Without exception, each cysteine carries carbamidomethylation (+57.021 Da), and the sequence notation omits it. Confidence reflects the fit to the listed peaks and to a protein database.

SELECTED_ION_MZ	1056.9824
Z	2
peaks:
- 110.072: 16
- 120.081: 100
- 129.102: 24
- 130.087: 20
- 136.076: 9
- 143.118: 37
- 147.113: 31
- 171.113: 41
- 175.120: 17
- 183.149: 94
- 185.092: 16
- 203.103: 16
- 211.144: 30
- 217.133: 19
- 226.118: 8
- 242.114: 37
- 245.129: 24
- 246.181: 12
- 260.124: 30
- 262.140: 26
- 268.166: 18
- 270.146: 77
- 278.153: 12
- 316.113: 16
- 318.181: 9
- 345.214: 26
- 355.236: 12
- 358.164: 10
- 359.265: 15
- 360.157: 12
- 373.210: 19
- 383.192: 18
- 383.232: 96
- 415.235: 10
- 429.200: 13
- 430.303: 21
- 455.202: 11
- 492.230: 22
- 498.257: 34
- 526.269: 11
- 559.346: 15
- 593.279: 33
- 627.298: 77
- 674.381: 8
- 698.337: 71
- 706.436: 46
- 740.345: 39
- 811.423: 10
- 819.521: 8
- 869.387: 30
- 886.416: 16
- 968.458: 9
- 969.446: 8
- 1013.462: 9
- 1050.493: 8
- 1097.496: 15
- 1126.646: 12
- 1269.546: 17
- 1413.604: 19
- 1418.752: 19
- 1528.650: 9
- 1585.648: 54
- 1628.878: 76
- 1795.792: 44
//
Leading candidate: AVFPIGDGSGDEVEFTTEDK
Certainty: 99%
PTMs: none
Share of listed intensity explained: 37%
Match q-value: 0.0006
Source protein: RNA exonuclease 5 (LOC118272665, A0A9R0EN51)
Taxon: Spodoptera frugiperda
Precursor neutral mass: 2111.950 Da
Fragment ions:
- y1 +K, 147.11
- y2 +D, 262.14
- y4 +TE, 492.23
- y5 +T, 593.28
- y6 +F, 740.35
- y7 +E, 869.39
- y8 +V, 968.46
- y9 +E, 1097.50
- y11 +GD, 1269.55
- y13 +GS, 1413.60
- y15 +GD, 1585.65
- y17 +PI, 1795.79
- b2 +AV, 171.11
- b3 +F, 318.18
- b4 +P, 415.24
- y1-H2O, 129.10
- y1-NH3, 130.09
- a2, 143.12
- PIG internal, 268.17
- EVE internal, 358.16
- PIGD internal, 383.19
- F immonium, 120.08
- y8 isotope, 969.45

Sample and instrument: Organisms in this study: Spodoptera frugiperda and Trichoplusia ni. The sample: strain: Sf21; material: cells; extract: tryptic peptides, high pH reversed-phase prefractionated; method: MaxQuant Andromeda peak list, HCD FTMS. The sample was digested using trypsin. Processing: isotope clusters collapsed and converted to charge 1; other peaks left as measured.